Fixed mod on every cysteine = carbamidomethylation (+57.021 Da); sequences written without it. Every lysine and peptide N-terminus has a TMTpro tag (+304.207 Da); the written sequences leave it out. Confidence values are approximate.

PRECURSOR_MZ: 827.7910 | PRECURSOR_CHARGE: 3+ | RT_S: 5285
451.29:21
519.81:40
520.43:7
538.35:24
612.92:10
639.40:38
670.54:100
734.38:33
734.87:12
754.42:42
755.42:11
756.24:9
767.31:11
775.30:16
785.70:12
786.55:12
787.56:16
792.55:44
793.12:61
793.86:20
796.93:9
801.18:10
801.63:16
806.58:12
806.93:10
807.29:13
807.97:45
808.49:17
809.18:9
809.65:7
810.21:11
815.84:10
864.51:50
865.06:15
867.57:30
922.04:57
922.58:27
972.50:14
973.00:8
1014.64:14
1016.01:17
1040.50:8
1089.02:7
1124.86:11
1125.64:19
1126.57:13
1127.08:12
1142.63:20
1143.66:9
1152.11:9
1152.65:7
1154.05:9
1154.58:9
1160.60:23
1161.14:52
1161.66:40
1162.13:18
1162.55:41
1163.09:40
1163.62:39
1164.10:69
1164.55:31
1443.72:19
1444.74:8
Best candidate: WKDWDQFIDTSK
ID confidence: very high, 99%
Modifications: only the fixed ones
Chemical formula: C97[13C]21H176N20[15N]6O31
Precursor mass error: -0.4 ppm
Intensity explained: 44%
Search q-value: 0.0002
Taxon: Streptomyces formicae
Measured neutral mass: 2480.351 Da
Residues the ladder does not order: W1-D3
What each peak is: {"y1": 451.29, "b3^2": 519.81, "y2-18": 520.43, "y2": 538.35, "b4^2": 612.92, "y3": 639.40, "b5^2": 670.54, "b6^2": 734.38, "y4": 754.42, "y4 M+1": 755.42, "b7^2": 807.97, "b8^2": 864.51, "y5": 867.57, "b9^2": 922.04, "b10^2": 972.50, "y6": 1014.64, "b11^2": 1016.01, "y7-17": 1125.64, "y7-17 M+1": 1126.57, "y7": 1142.63, "y7 M+1": 1143.66, "y9": 1443.72, "y9 M+1": 1444.74}

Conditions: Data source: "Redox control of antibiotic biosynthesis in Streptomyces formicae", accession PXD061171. The sample under study is from Streptomyces formicae. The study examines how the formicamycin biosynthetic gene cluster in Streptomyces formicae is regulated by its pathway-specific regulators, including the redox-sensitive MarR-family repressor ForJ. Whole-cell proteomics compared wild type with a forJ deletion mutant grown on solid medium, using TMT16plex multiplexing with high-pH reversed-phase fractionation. The enzyme used for digestion was trypsin. Mass spectrometer Orbitrap Eclipse, fragmentation CID. Expect fragment mass errors of up to 0.5 m/z.